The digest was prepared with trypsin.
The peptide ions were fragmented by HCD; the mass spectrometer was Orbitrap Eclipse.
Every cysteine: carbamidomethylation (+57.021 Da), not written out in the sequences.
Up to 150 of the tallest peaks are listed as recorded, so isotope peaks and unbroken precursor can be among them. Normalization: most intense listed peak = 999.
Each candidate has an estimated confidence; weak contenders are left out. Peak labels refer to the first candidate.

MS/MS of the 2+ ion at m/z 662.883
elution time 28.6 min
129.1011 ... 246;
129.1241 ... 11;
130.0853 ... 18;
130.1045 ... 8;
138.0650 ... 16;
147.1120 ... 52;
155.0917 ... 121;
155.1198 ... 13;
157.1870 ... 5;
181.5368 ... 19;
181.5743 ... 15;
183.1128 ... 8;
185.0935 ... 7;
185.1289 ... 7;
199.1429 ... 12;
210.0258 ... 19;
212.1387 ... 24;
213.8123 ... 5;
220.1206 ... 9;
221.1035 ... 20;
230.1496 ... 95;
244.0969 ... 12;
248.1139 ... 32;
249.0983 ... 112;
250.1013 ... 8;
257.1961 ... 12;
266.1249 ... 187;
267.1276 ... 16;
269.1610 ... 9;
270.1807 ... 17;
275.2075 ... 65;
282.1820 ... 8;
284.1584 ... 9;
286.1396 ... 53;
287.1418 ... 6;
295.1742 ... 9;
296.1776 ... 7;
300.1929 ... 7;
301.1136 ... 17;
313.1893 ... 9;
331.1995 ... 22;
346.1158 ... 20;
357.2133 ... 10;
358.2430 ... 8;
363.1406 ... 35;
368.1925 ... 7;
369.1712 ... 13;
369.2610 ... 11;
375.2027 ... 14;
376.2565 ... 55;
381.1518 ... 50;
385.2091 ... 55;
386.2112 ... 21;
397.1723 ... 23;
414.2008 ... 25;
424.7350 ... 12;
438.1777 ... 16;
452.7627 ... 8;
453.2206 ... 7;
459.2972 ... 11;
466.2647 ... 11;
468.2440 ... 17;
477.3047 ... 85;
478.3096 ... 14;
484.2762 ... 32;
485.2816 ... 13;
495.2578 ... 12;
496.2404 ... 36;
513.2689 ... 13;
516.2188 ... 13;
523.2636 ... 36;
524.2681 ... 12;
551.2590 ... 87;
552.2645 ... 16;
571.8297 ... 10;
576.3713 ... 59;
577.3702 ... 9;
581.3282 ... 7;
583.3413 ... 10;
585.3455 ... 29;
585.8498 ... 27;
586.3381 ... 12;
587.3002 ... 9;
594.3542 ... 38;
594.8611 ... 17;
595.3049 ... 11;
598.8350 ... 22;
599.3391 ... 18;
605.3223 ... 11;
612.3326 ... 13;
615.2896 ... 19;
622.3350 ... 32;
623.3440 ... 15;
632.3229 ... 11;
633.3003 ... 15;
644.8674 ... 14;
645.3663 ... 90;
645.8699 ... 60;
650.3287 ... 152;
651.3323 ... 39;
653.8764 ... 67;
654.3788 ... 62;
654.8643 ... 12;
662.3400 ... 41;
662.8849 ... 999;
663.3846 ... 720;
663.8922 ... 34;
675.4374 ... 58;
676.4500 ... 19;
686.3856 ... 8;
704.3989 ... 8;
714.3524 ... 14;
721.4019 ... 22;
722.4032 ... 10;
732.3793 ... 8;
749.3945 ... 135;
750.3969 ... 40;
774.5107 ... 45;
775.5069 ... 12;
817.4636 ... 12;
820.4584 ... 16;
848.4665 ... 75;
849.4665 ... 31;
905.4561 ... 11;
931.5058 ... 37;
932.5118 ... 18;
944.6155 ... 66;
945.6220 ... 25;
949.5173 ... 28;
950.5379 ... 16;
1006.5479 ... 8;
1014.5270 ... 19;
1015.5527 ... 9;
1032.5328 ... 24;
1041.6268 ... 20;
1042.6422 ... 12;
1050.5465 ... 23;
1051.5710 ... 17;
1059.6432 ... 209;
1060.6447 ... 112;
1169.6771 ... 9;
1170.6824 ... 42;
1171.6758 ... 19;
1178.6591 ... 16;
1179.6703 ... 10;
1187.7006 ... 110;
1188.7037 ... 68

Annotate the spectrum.
129.1011 y1-H2O, 130.0853 y1-NH3, 130.1045 y1-H2O iso1, 147.1120 y1, 199.1429 VV internal, 212.1387 TK-H2O internal, 230.1496 TK internal, 248.1139 b2-H2O, 249.0983 b2-NH3, 250.1013 b2-NH3 iso1, 257.1961 y2-H2O, 266.1249 b2, 267.1276 b2 iso1, 270.1807 GLV internal, 275.2075 y2, 282.1820 VVT-H2O internal, 286.1396 DGL internal, 287.1418 DGL internal iso1, 300.1929 VVT internal, 301.1136 QDG internal, 313.1893 TTK-H2O internal, 331.1995 TTK internal, 358.2430 y3-H2O, 363.1406 b3-H2O, 375.2027 b7++, 376.2565 y3, 381.1518 b3, 385.2091 DGLV internal, 386.2112 DGLV internal iso1, 414.2008 QDGL internal, 424.7350 b8++, 438.1777 b4, 459.2972 y4-H2O, 477.3047 y4, 478.3096 y4 iso1, 523.2636 a5, 524.2681 a5 iso1, 551.2590 b5, 552.2645 b5 iso1, 576.3713 y5, 577.3702 y5 iso1, 585.3455 y11-H2O++, 585.8498 y11-H2O++ iso1, 594.3542 y11++, 594.8611 y11++ iso1, 622.3350 a6, 623.3440 a6 iso1, 632.3229 b6-H2O, 633.3003 b6-NH3, 650.3287 b6, 651.3323 b6 iso1, 653.8764 prec-H2O++, 654.3788 prec-H2O++ iso1, 662.8849 prec++, 663.3846 prec++ iso1, 663.8922 prec++ iso2, 675.4374 y6, 721.4019 a7, 722.4032 a7 iso1, 749.3945 b7, 750.3969 b7 iso1, 774.5107 y7, 775.5069 y7 iso1, 848.4665 b8, 849.4665 b8 iso1, 931.5058 b9-H2O, 932.5118 b9-H2O iso1, 944.6155 y9, 945.6220 y9 iso1, 949.5173 b9, 1041.6268 y10-H2O, 1059.6432 y10, 1060.6447 y10 iso1, 1170.6824 y11-NH3, 1171.6758 y11-NH3 iso1, 1178.6591 b11, 1179.6703 b11 iso1, 1187.7006 y11, 1188.7037 y11 iso1

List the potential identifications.
HQDGLVVVTTKK
Confidence: 99%

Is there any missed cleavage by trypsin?
The number of missed sites is 1: after K11.